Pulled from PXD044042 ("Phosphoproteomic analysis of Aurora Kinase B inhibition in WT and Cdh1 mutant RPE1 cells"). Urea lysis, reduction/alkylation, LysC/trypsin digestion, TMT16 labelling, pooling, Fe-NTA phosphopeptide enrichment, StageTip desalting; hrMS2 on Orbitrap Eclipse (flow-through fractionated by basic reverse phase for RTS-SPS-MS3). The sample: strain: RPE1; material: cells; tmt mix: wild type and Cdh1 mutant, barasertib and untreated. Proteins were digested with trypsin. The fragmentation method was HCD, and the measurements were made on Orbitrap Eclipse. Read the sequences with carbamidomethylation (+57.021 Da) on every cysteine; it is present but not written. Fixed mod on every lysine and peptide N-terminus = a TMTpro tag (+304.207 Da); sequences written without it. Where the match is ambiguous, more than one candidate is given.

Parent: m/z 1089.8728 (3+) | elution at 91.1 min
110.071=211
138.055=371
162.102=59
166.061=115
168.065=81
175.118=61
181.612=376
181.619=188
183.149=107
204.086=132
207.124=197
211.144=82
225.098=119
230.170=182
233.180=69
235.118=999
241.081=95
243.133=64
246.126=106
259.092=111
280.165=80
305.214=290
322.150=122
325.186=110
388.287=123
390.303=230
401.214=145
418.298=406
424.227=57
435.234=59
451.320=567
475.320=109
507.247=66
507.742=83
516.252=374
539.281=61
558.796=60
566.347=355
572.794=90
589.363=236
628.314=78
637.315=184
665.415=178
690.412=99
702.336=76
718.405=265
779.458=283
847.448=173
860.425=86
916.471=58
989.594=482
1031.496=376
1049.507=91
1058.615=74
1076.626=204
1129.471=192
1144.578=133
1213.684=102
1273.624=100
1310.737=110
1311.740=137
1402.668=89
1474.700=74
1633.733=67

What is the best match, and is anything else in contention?
* IGNEES[Phospho]DLEEACILPHSPINVDK: high

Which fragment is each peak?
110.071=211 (imm H)
138.055=371 (unknown)
162.102=59 (unknown)
166.061=115 (unknown)
168.065=81 (unknown)
175.118=61 (unknown)
181.612=376 (unknown)
181.619=188 (unknown)
183.149=107 (internal LP-CO)
204.086=132 (unknown)
207.124=197 (internal PH-CO)
211.144=82 (internal LP)
225.098=119 (internal HS)
230.170=182 (unknown)
233.180=69 (unknown)
235.118=999 (internal PH)
241.081=95 (internal EE-H2O)
243.133=64 (internal LE)
246.126=106 (unknown)
259.092=111 (internal EE)
280.165=80 (unknown)
305.214=290 (cleaved tag)
322.150=122 (internal PHS)
325.186=110 (internal PIN)
388.287=123 (unknown)
390.303=230 (a1)
401.214=145 (unknown)
418.298=406 (b1)
424.227=57 (unknown)
435.234=59 (internal LPHS)
451.320=567 (y1)
475.320=109 (b2)
507.247=66 (unknown)
507.742=83 (unknown)
516.252=374 (unknown)
539.281=61 (internal PINVD)
558.796=60 (unknown)
566.347=355 (y2)
572.794=90 (unknown)
589.363=236 (b3)
628.314=78 (unknown)
637.315=184 (unknown)
665.415=178 (y3)
690.412=99 (a4)
702.336=76 (unknown)
718.405=265 (b4)
779.458=283 (y4)
847.448=173 (b5)
860.425=86 (unknown)
916.471=58 (b6-H3PO4)
989.594=482 (y6)
1031.496=376 (b7-H3PO4)
1049.507=91 (unknown)
1058.615=74 (y7-H2O)
1076.626=204 (y7)
1129.471=192 (b7)
1144.578=133 (b8-H3PO4)
1213.684=102 (y8)
1273.624=100 (b9-H3PO4)
1310.737=110 (y9)
1311.740=137 (y9 13C)
1402.668=89 (b10-H3PO4)
1474.700=74 (unknown)
1633.733=67 (b12-H3PO4)